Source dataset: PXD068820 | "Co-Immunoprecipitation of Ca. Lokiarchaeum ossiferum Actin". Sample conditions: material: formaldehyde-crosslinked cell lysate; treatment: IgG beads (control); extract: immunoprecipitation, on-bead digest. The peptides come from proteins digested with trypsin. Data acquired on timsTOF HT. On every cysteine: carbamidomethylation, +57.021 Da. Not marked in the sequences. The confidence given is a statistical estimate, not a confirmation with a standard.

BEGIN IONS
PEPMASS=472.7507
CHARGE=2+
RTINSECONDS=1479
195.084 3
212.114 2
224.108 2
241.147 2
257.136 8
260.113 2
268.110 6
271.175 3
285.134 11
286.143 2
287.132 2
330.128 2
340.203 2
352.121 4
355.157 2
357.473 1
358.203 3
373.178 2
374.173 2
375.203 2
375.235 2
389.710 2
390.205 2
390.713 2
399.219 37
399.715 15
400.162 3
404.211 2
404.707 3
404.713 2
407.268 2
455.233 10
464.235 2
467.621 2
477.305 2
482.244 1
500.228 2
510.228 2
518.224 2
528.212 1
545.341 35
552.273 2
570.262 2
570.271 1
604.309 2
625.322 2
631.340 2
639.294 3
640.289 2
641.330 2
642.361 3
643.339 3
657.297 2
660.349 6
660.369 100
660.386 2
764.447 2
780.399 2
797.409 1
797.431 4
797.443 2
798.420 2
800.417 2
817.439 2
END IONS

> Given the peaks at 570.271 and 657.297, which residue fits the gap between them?
gap=87.026; residue=serine (S); residue mass=87.032

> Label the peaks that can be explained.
{"375.235": "y3 +SIR", "545.341": "y5 +AV", "660.369": "y6 +D", "797.431": "y7 +H", "399.219": "y7^2+", "285.134": "b2 +FH", "400.162": "b3 +D", "570.271": "b5 +AV", "657.297": "b6 +S", "271.175": "y2-NH3", "358.203": "y3-NH3", "642.361": "y6-H2O", "643.339": "y6-NH3", "780.399": "y7-NH3", "390.205": "y7-H2O^2+", "639.294": "b6-H2O", "257.136": "a2", "464.235": "p-NH3^2+"}

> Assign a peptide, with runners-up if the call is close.
FHDAVSIR
Conf.: near certain